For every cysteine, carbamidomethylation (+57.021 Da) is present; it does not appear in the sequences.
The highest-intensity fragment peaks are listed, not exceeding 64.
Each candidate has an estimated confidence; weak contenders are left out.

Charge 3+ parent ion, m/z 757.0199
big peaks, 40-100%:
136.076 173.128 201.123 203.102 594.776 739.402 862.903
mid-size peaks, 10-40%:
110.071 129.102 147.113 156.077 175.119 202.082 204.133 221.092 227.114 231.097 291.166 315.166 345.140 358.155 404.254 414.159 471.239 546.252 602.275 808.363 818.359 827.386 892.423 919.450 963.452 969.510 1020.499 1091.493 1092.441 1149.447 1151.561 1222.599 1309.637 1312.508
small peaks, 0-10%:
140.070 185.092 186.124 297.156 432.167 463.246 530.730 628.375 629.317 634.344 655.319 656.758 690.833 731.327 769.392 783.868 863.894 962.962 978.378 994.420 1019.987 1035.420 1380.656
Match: TENSLASGEASAMKEETELSGK 99%
Modified residues: none
Theoretical neutral mass: 2268.0427 Da
Intensity explained: 37%
Backbone bonds with an ion: 16 of 21
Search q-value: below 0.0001
Explained peaks:
ion	m/z
y1	147.113
y2	204.133
y3	291.166
y4	404.254
y6	634.344
y8	892.423
y10	1151.561
y11	1222.599
y12	1309.637
y12²⁺	655.319
y13	1380.656
y13²⁺	690.833
y15²⁺	783.868
y16²⁺	827.386
y17²⁺	862.903
y18²⁺	919.450
y19²⁺	962.962
y20²⁺	1019.987
b2	231.097
b3	345.140
b4	432.167
b16²⁺	818.359
y1-H2O	129.102
y2-H2O	186.124
b4-H2O	414.159
a2	203.102
int NSL-H2O	297.156
int NSL	315.166

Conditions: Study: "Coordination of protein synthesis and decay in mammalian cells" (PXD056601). The analysed material came from Mus musculus. The proteins had been digested by trypsin. For these measurements the instrument was Orbitrap Exploris 480 and fragmentation was done by HCD.